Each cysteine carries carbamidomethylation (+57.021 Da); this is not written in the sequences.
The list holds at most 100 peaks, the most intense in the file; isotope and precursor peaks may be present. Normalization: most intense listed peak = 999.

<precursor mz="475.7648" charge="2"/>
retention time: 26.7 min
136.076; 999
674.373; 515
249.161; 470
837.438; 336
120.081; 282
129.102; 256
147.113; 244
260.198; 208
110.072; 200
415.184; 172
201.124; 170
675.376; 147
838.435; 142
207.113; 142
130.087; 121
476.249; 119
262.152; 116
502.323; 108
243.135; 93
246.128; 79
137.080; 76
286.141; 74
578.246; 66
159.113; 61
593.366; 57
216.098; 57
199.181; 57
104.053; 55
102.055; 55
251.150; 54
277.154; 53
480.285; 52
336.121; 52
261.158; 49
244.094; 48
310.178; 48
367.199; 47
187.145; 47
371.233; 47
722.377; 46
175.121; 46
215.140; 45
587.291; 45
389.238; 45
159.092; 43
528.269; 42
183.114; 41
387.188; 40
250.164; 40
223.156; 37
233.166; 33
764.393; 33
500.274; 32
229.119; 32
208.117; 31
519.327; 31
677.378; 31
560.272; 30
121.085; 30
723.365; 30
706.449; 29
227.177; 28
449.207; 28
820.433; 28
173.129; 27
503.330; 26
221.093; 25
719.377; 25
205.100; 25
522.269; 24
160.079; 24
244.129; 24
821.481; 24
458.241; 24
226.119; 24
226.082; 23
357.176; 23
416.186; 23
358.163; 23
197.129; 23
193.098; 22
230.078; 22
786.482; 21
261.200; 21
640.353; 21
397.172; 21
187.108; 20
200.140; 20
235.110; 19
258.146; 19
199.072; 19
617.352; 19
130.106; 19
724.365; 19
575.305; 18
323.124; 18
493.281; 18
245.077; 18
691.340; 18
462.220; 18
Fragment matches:
y1	147.113
y2	260.198
y3	389.238
y4	502.323
y5	617.352
y6	674.373
y7	837.438
b2	277.154
b4	449.207
b6	691.340
y1-H2O	129.102
y1-NH3	130.087
y3-H2O	371.233
a2	249.161
int YG-CO	193.098
int DL-CO	201.124
int LE-CO	215.140
int YG	221.093
int DL	229.119
int LE	243.135
int GDL	286.141
int YGD	336.121
int DLE	358.163
int GDLE	415.184
imm E	102.055
imm Y	136.076
y1-H2O M+1	130.106
imm Y M+1	137.080
a2 M+1	250.164
y2 M+1	261.200
int GDLE M+1	416.186
y4 M+1	503.330
y6 M+1	675.376
y7 M+1	838.435
Plausible peptides:
1. LYGDLEIK | 0.99
Theoretical neutral mass: 949.5120 Da | Error: +3.2 ppm | Share of listed intensity explained: 62% | Precursor neutral mass: 949.515 Da | Residues whose order the peaks leave open: none

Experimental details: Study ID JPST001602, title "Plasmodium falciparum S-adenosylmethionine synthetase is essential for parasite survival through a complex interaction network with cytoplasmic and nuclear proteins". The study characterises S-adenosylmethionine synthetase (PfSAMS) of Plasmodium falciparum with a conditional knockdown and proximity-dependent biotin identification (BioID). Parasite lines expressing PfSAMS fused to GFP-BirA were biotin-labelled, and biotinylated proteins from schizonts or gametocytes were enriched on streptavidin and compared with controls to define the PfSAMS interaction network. Proteins were subjected to digestion with trypsin. Fragmentation method: HCD.